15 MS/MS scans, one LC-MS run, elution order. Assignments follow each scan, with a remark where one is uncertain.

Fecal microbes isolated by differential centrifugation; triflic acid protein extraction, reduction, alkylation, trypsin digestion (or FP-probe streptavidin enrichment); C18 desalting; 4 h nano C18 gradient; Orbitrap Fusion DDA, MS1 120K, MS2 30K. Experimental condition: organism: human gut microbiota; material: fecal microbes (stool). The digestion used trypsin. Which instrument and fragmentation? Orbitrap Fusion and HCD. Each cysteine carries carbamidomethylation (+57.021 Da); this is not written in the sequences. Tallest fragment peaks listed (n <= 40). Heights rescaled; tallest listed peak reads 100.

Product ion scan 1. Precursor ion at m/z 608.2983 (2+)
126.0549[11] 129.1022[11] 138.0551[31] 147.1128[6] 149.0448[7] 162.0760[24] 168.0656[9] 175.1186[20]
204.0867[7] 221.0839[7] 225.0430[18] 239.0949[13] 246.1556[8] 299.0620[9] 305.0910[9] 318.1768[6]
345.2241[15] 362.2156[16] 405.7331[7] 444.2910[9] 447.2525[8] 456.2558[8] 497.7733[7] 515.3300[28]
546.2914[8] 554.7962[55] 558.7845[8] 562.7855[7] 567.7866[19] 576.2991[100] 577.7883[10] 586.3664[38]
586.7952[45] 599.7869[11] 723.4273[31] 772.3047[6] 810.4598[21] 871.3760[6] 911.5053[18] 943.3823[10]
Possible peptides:
1. [Carbamyl]-GGM[Oxidation]TSHAAVVAR - 0.80
2. something else - 0.20
Peak assignments: 175.12 = y1, 246.16 = y2, 305.09 = b3, 345.22 = y3, 362.22 = y7^2, 405.73 = y8^2, 444.29 = y4, 447.25 = y9-H2O^2, 456.26 = y9^2, 515.33 = y5, 576.30 = parent-CH4SO^2, 586.37 = y6, 599.79 = parent-NH3^2, 723.43 = y7, 772.30 = b8, 810.46 = y8, 871.38 = b9, 911.51 = y9

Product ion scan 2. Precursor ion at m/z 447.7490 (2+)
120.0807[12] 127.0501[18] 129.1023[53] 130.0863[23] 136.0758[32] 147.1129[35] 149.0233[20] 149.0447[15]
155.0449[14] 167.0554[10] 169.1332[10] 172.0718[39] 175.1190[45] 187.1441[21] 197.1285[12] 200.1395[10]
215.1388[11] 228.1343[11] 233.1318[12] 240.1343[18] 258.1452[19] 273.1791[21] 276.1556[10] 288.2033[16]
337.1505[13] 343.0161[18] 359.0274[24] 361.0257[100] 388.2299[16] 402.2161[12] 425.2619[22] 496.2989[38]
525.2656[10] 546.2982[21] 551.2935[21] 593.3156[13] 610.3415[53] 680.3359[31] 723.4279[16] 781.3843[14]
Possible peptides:
1. GNLNAHLR - 0.50
2. GNINAHLR - 0.50
These differ only by I and L, which have the same mass.
Peak assignments, assuming the first: 155.04 = b2-NH3, 172.07 = b2, 175.12 = y1, 288.20 = y2, 425.26 = y3, 496.30 = y4, 593.32 = y5-NH3, 610.34 = y5, 723.43 = y6

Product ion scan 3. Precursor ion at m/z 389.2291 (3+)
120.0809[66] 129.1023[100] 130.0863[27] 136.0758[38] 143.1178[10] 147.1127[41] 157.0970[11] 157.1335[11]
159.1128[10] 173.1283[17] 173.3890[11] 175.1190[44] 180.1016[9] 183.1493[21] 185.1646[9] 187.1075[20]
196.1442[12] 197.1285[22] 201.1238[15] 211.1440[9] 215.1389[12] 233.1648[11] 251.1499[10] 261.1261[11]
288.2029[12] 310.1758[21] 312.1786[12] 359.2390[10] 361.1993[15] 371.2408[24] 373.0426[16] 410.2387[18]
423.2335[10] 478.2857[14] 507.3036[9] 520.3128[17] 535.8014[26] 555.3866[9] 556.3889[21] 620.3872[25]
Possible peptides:
1. QLS[Dehydrated]VVHPIYK - 0.35
2. something else - 0.65
Peak assignments: 129.10 = y1-H2O, 130.09 = y1-NH3, 136.08 = imm Y, 147.11 = y1, 310.18 = y2, 410.24 = b4, 520.31 = y4

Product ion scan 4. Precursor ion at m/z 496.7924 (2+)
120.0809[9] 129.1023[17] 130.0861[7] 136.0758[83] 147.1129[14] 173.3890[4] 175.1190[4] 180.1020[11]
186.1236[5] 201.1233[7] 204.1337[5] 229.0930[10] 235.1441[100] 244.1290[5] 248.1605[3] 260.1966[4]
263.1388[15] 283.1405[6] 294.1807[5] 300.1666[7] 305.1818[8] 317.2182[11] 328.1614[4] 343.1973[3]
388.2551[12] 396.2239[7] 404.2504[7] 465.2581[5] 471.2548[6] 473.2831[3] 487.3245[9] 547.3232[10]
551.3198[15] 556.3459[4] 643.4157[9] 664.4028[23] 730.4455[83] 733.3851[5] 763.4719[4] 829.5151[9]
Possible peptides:
1. KVDYNLLK - 0.55
2. something else - 0.45
Peak assignments: 129.10 = y1-H2O, 130.09 = y1-NH3, 136.08 = imm Y, 147.11 = y1, 260.20 = y2, 343.20 = b3, 487.32 = y4, 733.39 = b6

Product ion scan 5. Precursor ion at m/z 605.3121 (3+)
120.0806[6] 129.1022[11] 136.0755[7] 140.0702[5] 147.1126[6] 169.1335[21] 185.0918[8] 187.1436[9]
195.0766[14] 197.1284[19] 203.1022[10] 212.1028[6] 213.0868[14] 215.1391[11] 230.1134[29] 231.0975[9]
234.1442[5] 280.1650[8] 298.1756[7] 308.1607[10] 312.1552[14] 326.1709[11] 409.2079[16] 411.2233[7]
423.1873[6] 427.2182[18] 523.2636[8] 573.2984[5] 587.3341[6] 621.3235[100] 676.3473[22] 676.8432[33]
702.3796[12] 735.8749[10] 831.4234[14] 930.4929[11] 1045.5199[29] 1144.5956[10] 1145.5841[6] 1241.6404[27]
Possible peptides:
1. ETITQPVDVEYK[Methyl]YSK - 0.45
2. ETITQPVDVE[Methyl]YKYSK - 0.05
3. something else - 0.50
Too few site-determining ions to place the modification firmly.
Peak assignments, assuming the first: 129.10 = y1-H2O, 136.08 = imm Y, 147.11 = y1, 169.13 = int. PV-CO, 187.14 = int. TI-CO, 197.13 = int. PV, 203.10 = a2, 212.10 = int. TQ-H2O, 213.09 = b2-H2O, 215.14 = int. TI, 230.11 = int. TQ, 231.10 = b2, 234.14 = y2, 312.16 = int. PVD, 326.17 = b3-H2O, 411.22 = int. PVDV, 427.22 = b4-H2O, 523.26 = y8^2, 621.32 = y10^2, 676.35 = y11-H2O^2, 676.84 = y11-NH3^2, 702.38 = y5, 735.87 = y12^2, 831.42 = y6, 930.49 = y7, 1045.52 = y8, 1144.60 = y9, 1241.64 = y10

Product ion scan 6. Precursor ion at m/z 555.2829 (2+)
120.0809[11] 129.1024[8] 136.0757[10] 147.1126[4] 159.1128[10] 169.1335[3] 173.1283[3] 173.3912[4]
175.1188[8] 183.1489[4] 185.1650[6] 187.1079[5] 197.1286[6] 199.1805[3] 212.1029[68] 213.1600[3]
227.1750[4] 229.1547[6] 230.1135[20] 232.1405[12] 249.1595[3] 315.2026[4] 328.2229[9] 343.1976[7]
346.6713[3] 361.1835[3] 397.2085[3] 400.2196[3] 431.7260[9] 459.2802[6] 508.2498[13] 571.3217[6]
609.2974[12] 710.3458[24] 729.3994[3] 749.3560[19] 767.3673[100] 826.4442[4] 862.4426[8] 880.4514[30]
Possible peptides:
1. [Carbamyl]-SVIGTTFEGR - 0.85
2. something else - 0.15
Elemental formula: C47H76N14O17 | Precursor mass error: -0.0 ppm | Bond coverage: 8 of 9 | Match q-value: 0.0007
Peak assignments: 120.08 = imm F, 175.12 = y1, 185.17 = int. VI-CO, 212.10 = b2-H2O, 213.16 = int. VI, 230.11 = b2, 232.14 = y2, 315.20 = a3, 343.20 = b3, 346.67 = y6-H2O^2, 361.18 = y3, 400.22 = b4, 431.73 = y8-H2O^2, 508.25 = y4, 609.30 = y5, 710.35 = y6, 749.36 = y7-H2O, 767.37 = y7, 862.44 = y8-H2O, 880.45 = y8

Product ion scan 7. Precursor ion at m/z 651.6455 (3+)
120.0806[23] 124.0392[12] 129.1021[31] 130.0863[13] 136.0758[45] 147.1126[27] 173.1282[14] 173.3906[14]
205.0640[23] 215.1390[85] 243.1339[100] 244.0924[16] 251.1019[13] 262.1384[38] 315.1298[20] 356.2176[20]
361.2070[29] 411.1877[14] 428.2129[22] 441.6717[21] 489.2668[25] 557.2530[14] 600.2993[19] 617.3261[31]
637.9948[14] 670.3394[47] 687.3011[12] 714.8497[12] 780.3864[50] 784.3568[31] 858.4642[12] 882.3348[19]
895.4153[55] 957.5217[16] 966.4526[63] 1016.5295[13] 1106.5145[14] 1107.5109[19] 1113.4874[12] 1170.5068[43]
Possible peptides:
1. LEIANELGMSN[Deamidated]YQQVDK - 0.99
Elemental formula: C83H133N21O31S | Precursor mass error: -2.6 ppm | Bond coverage: 12 of 16 | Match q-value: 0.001
Peak assignments: 129.10 = y1-H2O, 130.09 = y1-NH3, 136.08 = imm Y, 147.11 = y1, 215.14 = a2, 243.13 = b2, 244.09 = int. NE, 262.14 = y2, 315.13 = int. ANE, 356.22 = b3, 361.21 = y3, 428.21 = int. EIAN, 489.27 = y4, 557.25 = y9^2, 600.30 = y5-NH3, 617.33 = y5, 670.34 = b6, 780.39 = y6, 895.42 = y7, 1113.49 = y9, 1170.51 = y10

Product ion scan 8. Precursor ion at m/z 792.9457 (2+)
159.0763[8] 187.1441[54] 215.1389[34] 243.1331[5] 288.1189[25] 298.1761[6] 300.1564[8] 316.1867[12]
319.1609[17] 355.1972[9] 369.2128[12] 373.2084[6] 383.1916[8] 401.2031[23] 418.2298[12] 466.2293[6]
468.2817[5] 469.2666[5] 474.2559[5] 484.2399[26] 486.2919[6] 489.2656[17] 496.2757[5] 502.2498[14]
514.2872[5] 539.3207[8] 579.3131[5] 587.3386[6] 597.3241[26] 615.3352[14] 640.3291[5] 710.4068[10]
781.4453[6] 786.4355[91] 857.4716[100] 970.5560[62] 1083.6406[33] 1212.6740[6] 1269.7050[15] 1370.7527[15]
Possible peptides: unidentified

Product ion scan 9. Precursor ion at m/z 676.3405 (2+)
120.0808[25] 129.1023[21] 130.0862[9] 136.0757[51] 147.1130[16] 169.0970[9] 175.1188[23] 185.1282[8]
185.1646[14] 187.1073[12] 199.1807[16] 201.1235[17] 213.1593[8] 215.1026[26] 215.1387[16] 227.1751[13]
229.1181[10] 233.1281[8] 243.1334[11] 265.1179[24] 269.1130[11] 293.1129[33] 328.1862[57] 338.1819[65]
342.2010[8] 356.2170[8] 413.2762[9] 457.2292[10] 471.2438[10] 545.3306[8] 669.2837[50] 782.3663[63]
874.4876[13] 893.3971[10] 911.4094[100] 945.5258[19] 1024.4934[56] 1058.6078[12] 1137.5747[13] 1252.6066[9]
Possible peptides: not identified

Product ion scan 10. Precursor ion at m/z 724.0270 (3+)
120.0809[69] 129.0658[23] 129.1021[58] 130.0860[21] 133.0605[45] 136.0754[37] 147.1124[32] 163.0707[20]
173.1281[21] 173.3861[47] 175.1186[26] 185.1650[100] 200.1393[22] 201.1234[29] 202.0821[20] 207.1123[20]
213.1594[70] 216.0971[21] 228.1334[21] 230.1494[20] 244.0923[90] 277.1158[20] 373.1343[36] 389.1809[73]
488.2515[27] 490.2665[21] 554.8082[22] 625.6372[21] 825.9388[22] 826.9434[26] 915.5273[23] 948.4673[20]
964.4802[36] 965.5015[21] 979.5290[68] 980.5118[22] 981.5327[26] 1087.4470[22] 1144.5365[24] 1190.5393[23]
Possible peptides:
1. DQEFIEATKEPGLTFM[Oxidation]VAK - 0.20
2. DQEFIEATKEP[Oxidation]GLTFMVAK - 0.15
3. something else - 0.65
Too few site-determining ions to place the modification firmly.
Peak assignments, assuming the first: 120.08 = imm F, 129.10 = y1-H2O, 130.09 = y1-NH3, 147.11 = y1, 200.14 = y2-H2O, 201.12 = y2-NH3, 216.10 = a2, 244.09 = b2, 373.13 = b3, 490.27 = y9^2, 825.94 = y15^2, 915.53 = y9-CH4SO, 979.53 = y9

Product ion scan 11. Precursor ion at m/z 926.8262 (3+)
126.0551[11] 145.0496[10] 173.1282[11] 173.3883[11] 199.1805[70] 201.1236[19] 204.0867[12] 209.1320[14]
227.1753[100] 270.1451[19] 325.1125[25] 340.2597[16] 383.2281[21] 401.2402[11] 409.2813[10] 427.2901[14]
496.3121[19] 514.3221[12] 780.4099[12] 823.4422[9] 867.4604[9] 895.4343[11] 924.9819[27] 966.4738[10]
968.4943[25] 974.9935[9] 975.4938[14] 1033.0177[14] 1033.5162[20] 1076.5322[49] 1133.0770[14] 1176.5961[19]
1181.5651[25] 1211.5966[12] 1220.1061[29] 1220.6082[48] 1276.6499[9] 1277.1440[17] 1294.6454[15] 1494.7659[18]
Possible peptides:
1. LLISSLSESPASVSILSQADN[HexNAc]TSKK - 0.55
2. LLISSLSESPASVSILSQADNTS[HexNAc]KK - 0.20
3. LLISSLSESPASVSILSQADNT[HexNAc]SKK - 0.15
Too few site-determining ions to place the modification firmly.
Peak assignments, assuming the first: 173.13 = int. IS-CO, 199.18 = a2, 201.12 = int. IS, 227.18 = b2, 340.26 = b3, 401.24 = int. LISS, 409.28 = b4-H2O, 427.29 = b4, 496.31 = b5-H2O, 514.32 = b5, 780.41 = y5, 895.43 = y6, 924.98 = y16^2, 966.47 = y7, 968.49 = y17^2, 1033.02 = y18^2, 1033.52 = y18^2 isotope, 1076.53 = y19^2, 1133.08 = y20^2, 1176.60 = y21^2, 1181.57 = y9, 1211.60 = y22-NH3^2, 1220.11 = y22^2, 1220.61 = y22^2 isotope, 1276.65 = y23^2, 1277.14 = y23^2 isotope, 1294.65 = y10, 1494.77 = y12

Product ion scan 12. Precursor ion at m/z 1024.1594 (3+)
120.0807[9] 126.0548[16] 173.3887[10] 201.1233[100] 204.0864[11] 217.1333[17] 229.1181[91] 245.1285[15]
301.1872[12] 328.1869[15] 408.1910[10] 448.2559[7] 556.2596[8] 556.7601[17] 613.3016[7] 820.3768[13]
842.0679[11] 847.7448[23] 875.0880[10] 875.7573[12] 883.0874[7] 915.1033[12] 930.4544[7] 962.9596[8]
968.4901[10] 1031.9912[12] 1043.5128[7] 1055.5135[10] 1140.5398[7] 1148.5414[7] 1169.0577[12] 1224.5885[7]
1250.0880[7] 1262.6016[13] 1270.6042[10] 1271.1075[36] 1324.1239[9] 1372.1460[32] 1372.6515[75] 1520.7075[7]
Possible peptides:
1. DIVPFYFQHGPHIFN[HexNAc]SSTGQFFGPK - 0.35
2. something else - 0.65
Peak assignments: 120.08 = imm F, 201.12 = a2, 217.13 = int. PF-CO, 229.12 = b2, 245.13 = int. PF, 301.19 = y3, 328.19 = b3, 408.19 = int. PFY, 448.26 = y4, 820.38 = int. PFYFQH, 915.10 = y22^3, 968.49 = y9, 1055.51 = y10, 1250.09 = y20^2, 1372.15 = y22^2, 1372.65 = y11

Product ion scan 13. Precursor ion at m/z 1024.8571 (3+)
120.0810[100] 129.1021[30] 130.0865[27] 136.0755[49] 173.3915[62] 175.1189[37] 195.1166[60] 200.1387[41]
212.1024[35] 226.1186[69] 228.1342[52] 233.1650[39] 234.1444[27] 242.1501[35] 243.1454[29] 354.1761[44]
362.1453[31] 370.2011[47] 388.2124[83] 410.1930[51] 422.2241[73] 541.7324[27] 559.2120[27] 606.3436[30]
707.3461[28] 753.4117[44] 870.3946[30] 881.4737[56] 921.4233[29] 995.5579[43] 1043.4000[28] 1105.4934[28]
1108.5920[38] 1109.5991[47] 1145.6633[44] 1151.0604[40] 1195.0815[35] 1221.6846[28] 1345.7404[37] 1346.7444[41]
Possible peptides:
1. FIGSSSHFGQGIFENELLNIQFAISTSK via the M+1 peak - 0.60
2. FIGSSSHFGQGIFEDELLNIQFAISTSK - 0.25
Another sequence also explains some of the peaks.
Peak assignments, assuming the first: 120.08 = imm F, 129.10 = y1-H2O, 130.09 = y1-NH3, 233.17 = a2, 234.14 = y2, 243.15 = b2-H2O, 422.22 = y4, 606.34 = y6, 753.41 = y7, 881.47 = y8, 1105.49 = b11, 1108.59 = y10, 1109.60 = y10 isotope, 1151.06 = b21-H2O^2, 1221.68 = y11

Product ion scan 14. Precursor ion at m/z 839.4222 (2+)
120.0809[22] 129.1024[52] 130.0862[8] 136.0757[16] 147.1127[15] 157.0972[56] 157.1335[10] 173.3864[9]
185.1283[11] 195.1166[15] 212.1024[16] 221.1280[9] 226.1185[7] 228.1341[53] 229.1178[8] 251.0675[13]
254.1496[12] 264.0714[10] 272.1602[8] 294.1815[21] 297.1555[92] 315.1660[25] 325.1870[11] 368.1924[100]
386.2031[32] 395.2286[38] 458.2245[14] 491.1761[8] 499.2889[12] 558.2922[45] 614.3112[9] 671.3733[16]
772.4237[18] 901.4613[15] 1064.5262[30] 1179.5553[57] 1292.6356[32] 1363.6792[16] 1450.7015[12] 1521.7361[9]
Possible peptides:
1. [Carbamyl]-LASALDYETLYTFK - 0.90
Elemental formula: C78H116N16O25 | Precursor mass error: +0.1 ppm | Bond coverage: 13 of 13 | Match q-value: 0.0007
Peak assignments: 120.08 = imm F, 129.10 = a1, 130.09 = y1-NH3, 136.08 = imm Y, 147.11 = y1, 157.10 = b1, 157.13 = int. AL-CO, 185.13 = int. AL, 228.13 = b2, 229.12 = int. LD, 254.15 = int. SAL-H2O, 272.16 = int. SAL, 294.18 = y2, 297.16 = b3-H2O, 315.17 = b3, 368.19 = b4-H2O, 386.20 = b4, 395.23 = y3, 499.29 = b5, 558.29 = y4, 614.31 = b6, 671.37 = y5, 772.42 = y6, 901.46 = y7, 1064.53 = y8, 1179.56 = y9, 1292.64 = y10, 1363.68 = y11, 1450.70 = y12, 1521.74 = y13

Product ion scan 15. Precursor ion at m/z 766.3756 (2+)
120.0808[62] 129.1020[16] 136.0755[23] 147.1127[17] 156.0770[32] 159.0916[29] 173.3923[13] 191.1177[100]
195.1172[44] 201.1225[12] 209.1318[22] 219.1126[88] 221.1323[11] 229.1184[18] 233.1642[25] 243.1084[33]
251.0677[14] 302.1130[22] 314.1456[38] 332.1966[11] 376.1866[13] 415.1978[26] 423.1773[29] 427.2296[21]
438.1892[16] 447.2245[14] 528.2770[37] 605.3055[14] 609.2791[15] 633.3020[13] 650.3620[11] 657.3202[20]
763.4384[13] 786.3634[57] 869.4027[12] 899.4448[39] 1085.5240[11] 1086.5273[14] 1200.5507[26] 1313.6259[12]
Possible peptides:
1. AFIDWIEETIASH - 0.99
Elemental formula: C71H102N16O22 | Precursor mass error: +0.8 ppm | Bond coverage: 11 of 12 | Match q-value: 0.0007
Peak assignments: 120.08 = imm F, 156.08 = y1, 159.09 = imm W, 191.12 = a2, 201.12 = int. ID-CO, 219.11 = b2, 229.12 = int. ID, 243.11 = y2, 302.11 = int. DW, 314.15 = y3, 332.20 = b3, 376.19 = int. FID, 415.20 = int. IDW, 427.23 = y4, 447.22 = b4, 528.28 = y5, 605.31 = a5, 633.30 = b5, 657.32 = y6, 786.36 = y7, 899.44 = y8, 1085.52 = y9, 1086.53 = y9 isotope, 1200.55 = y10, 1313.63 = y11